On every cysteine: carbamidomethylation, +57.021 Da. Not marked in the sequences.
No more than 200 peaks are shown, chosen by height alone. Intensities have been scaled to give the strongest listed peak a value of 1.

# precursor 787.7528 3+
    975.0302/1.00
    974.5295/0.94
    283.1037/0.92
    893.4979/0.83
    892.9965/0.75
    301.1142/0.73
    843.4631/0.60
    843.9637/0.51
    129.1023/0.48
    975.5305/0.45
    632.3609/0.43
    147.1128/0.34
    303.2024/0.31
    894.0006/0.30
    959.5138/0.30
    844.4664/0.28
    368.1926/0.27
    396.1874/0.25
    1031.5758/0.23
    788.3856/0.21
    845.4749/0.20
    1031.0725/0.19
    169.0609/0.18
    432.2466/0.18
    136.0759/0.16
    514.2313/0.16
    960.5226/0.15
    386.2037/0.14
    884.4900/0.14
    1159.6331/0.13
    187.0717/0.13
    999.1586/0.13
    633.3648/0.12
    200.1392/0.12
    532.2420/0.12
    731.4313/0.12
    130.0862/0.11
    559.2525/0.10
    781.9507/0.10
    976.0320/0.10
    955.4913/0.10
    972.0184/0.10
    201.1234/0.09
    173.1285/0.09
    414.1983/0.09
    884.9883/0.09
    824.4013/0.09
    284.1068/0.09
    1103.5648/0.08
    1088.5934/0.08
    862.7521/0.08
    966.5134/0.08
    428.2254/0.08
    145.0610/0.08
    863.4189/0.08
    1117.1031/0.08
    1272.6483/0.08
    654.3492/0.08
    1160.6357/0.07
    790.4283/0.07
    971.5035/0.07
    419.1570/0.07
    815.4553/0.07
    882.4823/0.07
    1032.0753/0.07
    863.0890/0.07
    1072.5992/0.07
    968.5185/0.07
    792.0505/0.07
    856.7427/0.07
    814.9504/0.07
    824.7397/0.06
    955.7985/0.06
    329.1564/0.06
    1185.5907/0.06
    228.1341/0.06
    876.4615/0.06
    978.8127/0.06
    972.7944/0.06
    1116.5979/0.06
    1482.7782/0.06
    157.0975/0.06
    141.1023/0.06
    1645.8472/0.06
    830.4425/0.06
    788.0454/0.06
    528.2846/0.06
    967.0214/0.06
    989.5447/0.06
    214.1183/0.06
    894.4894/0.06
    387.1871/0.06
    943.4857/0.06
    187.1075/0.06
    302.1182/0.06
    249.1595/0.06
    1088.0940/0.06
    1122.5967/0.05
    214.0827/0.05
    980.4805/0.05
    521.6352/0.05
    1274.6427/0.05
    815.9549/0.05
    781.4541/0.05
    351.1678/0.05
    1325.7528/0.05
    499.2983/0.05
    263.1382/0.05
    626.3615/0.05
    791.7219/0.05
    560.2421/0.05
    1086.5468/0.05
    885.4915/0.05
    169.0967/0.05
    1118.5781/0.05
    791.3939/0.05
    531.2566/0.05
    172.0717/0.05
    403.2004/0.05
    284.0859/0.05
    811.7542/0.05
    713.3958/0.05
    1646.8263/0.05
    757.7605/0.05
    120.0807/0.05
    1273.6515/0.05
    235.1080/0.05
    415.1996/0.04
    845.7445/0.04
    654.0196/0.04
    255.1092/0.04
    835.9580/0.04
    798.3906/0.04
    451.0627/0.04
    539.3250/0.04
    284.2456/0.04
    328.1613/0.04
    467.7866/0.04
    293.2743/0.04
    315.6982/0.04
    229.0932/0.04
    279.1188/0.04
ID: EGNLYVGDRVVSINNVSLEGVK 0.99
Modifications: none; Chemical formula: C102H169N29O35; Explained intensity: 73%; From protein: Disks large homolog 5 (LOC113497825, A0A7E5VZ57); Location: 660-681; Organism: Trichoplusia ni; Measured neutral mass: 2360.237 Da; Residues the ladder does not order: D8-V11, S17-L18, G20-V21
Peak annotations:
975.03: y18++ iso1
974.53: y18++
283.10: b3-H2O
893.50: y17++ iso1
893.00: y17++
301.11: b3
843.46: y16++
843.96: y16++ iso1
129.10: y1-H2O
975.53: y18++ iso2
632.36: y6
147.11: y1
303.20: y3
894.00: y17++ iso2
959.51: y9
844.47: y16++ iso2
396.19: b4-H2O
1031.58: y19++ iso1
1031.07: y19++
169.06: b2-H2O
432.25: y4
136.08: immonium Y
960.52: y9 iso1
386.20: a4
884.49: y17-NH3++
1159.63: y11
187.07: b2
633.36: y6 iso1
200.14: internal-NL-CO
731.43: y7
130.09: y1-NH3
559.25: b5-H2O
976.03: y18++ iso3
201.12: internal-SI
173.13: internal-SI-CO
414.20: b4
884.99: y17-NH3++ iso1
284.11: b3-H2O iso1
1088.59: y20++ iso1
428.23: internal-VGDR
1117.10: y21++ iso1
1160.64: y11 iso1
815.46: y15++ iso1
1032.08: y19++ iso2
1072.60: y10
814.95: y15++
329.16: internal-GDR
1185.59: b11-NH3
228.13: internal-NL
1116.60: y21++
157.10: internal-VG
528.28: y10-NH3++
214.12: internal-NV
387.19: internal-SLEG
187.11: internal-VS
302.12: b3 iso1
1088.09: y20++
815.95: y15++ iso2
263.14: internal-YV
885.49: y17-NH3++ iso2
169.10: internal-VS-H2O
172.07: internal-GN
284.09: b3-NH3
415.20: b4 iso1
328.16: internal-NNV
229.09: internal-NN

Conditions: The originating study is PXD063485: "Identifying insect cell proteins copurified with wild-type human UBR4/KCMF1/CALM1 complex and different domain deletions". Organism(s): Trichoplusia ni. The peptides come from proteins digested with trypsin. For these measurements the instrument was Orbitrap Exploris 480 and fragmentation was done by HCD.